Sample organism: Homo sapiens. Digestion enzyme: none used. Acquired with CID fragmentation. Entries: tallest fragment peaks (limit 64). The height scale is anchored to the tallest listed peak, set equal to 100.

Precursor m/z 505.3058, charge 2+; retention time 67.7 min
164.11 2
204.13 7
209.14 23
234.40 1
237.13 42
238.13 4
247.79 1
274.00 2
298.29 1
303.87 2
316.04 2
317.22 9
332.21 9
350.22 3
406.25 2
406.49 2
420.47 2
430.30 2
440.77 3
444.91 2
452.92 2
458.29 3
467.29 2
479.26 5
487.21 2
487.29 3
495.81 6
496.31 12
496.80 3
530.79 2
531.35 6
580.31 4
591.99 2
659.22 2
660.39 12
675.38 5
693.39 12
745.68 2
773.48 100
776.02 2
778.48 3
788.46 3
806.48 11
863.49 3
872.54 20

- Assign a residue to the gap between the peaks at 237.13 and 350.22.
  Subtraction gives 113.09, which matches the residue mass of leucine or isoleucine (L/I) (113.08).

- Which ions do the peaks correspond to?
  317.22 [y3] | 430.30 [y4] | 531.35 [y5] | 660.39 [y6] | 773.48 [y7] | 872.54 [y8] | 237.13 [b2] | 350.22 [b3] | 479.26 [b4] | 580.31 [b5] | 693.39 [b6] | 806.48 [b7] | 332.21 [b3-H2O] | 675.38 [b6-H2O] | 788.46 [b7-H2O] | 778.48 [a7] | 496.31 [precursor-H2O²⁺] | 496.80 [precursor-NH3²⁺]

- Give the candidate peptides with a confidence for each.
  * HVIETLIGK	0.99

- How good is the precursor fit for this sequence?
  Error in ppm: +0.3 (calculated m/z 505.3057).